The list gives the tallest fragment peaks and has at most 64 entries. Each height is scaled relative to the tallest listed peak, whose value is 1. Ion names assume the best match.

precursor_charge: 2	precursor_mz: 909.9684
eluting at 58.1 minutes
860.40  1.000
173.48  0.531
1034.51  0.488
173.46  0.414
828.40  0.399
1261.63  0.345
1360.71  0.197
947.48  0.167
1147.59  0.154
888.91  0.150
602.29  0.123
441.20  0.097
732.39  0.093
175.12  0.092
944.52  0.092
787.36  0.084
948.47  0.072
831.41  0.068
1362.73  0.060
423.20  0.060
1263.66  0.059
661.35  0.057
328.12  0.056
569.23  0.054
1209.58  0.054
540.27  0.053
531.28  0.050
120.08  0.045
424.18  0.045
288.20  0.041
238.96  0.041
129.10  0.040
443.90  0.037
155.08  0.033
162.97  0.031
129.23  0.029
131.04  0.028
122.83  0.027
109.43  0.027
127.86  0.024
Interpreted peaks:
mz,ion
175.12,y1
288.20,y2
661.35,y6
732.39,y7
947.48,y9
1034.51,y10
1147.59,y11
1261.63,y12
1360.71,y13
328.12,b5-H2O
441.20,b6-H2O
540.27,b7-H2O
Interpretation: GSGGSIVNISSQASQSALR
Probability: 0.99
Formula: C73H127N25O29 | Calculated mass: 1817.9232 Da | Mass error: -0.5 ppm | Intensity explained: 33% | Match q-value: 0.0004 | Order taken from the database: G1-I6, S11-Q12, S14-A17

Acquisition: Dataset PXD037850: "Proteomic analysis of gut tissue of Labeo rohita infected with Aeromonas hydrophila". Sample origin: Labeo rohita. Recorded for this sample: material: intestine tissue; treatment: vehicle (PBS injection); time: 48 hours post infection. Proteolysis: trypsin. Setup: Orbitrap Fusion, HCD.